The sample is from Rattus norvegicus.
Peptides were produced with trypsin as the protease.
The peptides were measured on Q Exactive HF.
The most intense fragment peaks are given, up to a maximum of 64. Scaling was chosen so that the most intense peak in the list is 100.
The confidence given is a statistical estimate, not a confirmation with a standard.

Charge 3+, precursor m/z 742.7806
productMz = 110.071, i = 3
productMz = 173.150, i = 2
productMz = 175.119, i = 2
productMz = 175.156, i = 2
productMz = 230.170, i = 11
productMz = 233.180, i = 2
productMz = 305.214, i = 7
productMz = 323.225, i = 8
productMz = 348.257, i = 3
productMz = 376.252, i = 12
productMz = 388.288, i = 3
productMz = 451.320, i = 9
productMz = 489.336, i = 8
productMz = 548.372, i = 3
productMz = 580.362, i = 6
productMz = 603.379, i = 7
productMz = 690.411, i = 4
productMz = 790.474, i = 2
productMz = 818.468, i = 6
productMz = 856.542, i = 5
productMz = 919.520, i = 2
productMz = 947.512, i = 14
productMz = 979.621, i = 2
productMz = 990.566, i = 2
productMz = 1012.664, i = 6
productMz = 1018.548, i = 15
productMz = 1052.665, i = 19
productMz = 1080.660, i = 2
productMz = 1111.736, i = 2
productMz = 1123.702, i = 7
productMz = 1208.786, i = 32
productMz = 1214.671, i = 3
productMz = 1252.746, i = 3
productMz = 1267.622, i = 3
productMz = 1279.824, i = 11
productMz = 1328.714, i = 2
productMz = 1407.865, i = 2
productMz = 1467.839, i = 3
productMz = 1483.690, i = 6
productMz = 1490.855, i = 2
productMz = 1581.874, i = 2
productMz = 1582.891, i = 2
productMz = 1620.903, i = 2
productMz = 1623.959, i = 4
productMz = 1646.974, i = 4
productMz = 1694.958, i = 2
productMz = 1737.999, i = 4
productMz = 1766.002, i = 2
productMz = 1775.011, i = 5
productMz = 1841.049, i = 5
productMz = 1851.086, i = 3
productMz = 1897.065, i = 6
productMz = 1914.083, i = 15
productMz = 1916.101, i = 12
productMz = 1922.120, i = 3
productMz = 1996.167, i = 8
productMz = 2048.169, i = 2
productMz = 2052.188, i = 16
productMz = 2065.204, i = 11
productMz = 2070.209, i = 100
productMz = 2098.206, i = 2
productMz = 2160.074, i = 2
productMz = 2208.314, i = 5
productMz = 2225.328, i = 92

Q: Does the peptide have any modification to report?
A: Yes, a TMTpro tag on the N-terminus, a TMTpro tag on K10 and a TMTpro tag on K12.

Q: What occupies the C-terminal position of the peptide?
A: Lysine [K].

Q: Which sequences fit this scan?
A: (+304.21)-AINSQEAPVK(+304.21)EK(+304.21)
How sure: 99%

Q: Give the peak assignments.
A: 305.214 [cleaved tag], 348.257 [a1], 376.252 [b1], 451.320 [y1], 489.336 [b2], 580.362 [y2], 603.379 [b3], 690.411 [b4], 790.474 [a5], 818.468 [b5], 919.520 [a6], 947.512 [b6], 1012.664 [y3], 1018.548 [b7], 1111.736 [y4], 1208.786 [y5], 1214.671 [b9], 1279.824 [y6], 1623.959 [y9], 1646.974 [b10], 1737.999 [y10], 1851.086 [y11]

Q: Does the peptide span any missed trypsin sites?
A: Yes, 1; the enzyme did not cut after K10.